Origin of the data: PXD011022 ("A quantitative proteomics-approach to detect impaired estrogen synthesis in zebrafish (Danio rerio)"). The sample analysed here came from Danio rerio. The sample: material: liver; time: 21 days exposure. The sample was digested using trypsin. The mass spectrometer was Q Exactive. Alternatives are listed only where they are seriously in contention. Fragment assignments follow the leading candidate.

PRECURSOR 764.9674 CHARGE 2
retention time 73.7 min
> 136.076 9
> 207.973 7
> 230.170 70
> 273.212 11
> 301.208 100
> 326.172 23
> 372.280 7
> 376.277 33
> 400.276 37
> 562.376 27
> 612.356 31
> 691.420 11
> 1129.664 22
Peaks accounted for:
y1 +K(tmt)	376.277
y3 +SV	562.376
y4 +E	691.420
y8	1129.664
b1 +(tmt)-A	301.208
b2 +V	400.276
b4 +PD	612.356
a1	273.212
a2	372.280
int(PDL)	326.172
intact tag	230.170
Peptide candidates:
1. (tmt)-AVPDLLESVK(tmt) | 0.99
PTMs: a TMT 6/10/11-plex tag on the N-terminus and a TMT 6/10/11-plex tag on K10
Chemical formula: C64[13C]8H123N13[15N]2O20
Calculated monoisotopic mass: 1527.9278 Da
Intensity explained: 96%
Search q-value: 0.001
Taxon: Danio rerio
Measured neutral mass: 1527.920 Da
Residues the ladder does not order: P3-D4, S8-V9